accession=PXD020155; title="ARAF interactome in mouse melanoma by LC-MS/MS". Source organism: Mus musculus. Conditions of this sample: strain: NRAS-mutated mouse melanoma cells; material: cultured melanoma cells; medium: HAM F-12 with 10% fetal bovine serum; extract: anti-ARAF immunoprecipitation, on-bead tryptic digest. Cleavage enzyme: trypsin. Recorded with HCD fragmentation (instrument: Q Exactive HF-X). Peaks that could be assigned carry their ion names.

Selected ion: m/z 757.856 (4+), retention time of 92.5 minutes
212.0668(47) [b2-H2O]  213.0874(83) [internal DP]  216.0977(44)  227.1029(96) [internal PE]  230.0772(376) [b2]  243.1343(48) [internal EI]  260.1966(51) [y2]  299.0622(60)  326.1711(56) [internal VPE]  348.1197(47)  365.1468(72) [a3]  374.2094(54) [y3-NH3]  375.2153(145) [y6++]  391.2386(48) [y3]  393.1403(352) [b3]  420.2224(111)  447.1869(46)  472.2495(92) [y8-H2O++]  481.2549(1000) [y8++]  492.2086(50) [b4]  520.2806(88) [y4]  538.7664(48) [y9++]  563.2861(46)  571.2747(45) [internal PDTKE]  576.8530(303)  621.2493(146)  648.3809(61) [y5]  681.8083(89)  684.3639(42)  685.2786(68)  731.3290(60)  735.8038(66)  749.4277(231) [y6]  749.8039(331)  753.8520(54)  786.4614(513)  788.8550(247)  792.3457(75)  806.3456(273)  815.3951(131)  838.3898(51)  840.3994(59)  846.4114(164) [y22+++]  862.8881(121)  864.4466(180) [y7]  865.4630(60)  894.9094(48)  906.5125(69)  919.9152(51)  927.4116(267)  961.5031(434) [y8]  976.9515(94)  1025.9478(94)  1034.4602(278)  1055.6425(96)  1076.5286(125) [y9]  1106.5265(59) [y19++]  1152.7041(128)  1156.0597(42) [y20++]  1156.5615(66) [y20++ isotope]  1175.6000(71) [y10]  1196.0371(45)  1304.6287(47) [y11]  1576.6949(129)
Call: DNYVPEVSALDQEIIEVDPDTKEMLK, carrying a calcium ion in place of two protons (+37.947 Da) at an undetermined site, 0.90
Taxon: Mus musculus